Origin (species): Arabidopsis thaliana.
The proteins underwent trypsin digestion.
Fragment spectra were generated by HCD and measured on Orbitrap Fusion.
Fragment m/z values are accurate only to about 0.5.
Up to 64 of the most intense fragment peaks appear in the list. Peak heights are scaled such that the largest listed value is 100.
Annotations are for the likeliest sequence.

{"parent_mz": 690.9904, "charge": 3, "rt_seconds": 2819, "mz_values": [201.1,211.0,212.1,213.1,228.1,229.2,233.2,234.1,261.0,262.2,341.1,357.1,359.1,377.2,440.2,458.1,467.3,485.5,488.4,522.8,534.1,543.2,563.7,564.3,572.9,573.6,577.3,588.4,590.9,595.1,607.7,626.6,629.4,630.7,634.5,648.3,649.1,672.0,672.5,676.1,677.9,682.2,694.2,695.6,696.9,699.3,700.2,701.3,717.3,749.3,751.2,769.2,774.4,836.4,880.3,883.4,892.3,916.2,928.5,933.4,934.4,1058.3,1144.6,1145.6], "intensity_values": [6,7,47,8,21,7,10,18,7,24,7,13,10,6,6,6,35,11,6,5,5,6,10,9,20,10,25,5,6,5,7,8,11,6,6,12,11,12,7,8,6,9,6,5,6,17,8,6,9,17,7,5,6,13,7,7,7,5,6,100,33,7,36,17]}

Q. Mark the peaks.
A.
y2 +SR 262.2
y3 +D 377.2
y5 +AE 577.3
y6 +A 648.3
y7 +T 749.3
y8 +S 836.4
y9 +P 933.4
y9(2+) 467.3
y11 +PN 1144.6
y11(2+) 572.9
y12(2+) +I 629.4
y13(2+) +P 677.9
b2 +NL 228.1
b3 +E 357.1
b5 +EG 543.2
b7 +SS 717.3
b7-H2O 699.3
b16-H2O(2+) 774.4
y3-H2O or b7(2+) 359.1
b7-H2O iso1 700.2
y9 iso1 934.4
y11 iso1 1145.6

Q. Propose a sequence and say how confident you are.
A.
1. NLEEGSSPIPNPSTAAEDSR | 0.99

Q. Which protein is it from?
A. Kinesin-like protein KIN-14A (KIN14A, Q9LX99), residues 1044 to 1063 (other genes whose proteins hold it: 4).

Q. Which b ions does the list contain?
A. b2, b3, b5 and b7.